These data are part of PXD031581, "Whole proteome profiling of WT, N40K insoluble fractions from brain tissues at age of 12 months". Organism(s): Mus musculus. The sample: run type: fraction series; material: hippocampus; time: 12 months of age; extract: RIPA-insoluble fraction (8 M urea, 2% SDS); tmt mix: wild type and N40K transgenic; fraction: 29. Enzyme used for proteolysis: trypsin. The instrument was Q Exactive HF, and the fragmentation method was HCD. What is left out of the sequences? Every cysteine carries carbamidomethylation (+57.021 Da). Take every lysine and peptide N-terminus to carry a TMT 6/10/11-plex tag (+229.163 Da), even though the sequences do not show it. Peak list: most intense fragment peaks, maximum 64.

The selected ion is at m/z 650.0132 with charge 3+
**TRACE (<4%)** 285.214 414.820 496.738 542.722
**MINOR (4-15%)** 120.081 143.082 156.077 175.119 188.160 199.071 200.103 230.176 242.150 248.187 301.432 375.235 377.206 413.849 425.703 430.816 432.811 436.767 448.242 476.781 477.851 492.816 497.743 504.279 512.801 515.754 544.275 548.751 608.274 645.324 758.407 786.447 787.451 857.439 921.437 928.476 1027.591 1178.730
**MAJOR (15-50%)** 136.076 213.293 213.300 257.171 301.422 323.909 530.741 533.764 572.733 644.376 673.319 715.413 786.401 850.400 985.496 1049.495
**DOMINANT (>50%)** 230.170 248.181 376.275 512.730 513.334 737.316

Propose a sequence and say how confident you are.
M(ox)ACEIAAGLAAMHK
Match probability: 99%

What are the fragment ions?
y_1 +K (376.275); y_2 +H (513.334); y_2(2+) (257.171); y_3 +M (644.376); y_4 +A (715.413); y_5 +A (786.447); y_8 +AGL (1027.591); b_1 +M(ox) (377.206); b_2 +A (448.242); b_3 +C (608.274); b_4 +E (737.316); b_5 +I (850.400); b_6 +A (921.437); b_8 +AG (1049.495); b_3-CH4SO (544.275); b_4-CH4SO (673.319); b_5-CH4SO (786.401); b_6-CH4SO (857.439); b_7-CH4SO (928.476); b_8-CH4SO (985.496); internal AAG (200.103); internal AGL (242.150); cleaved tag (230.170); y_5 isotope (787.451)

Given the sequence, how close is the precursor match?
A theoretical m/z of 650.0121 puts the error at +1.6 ppm.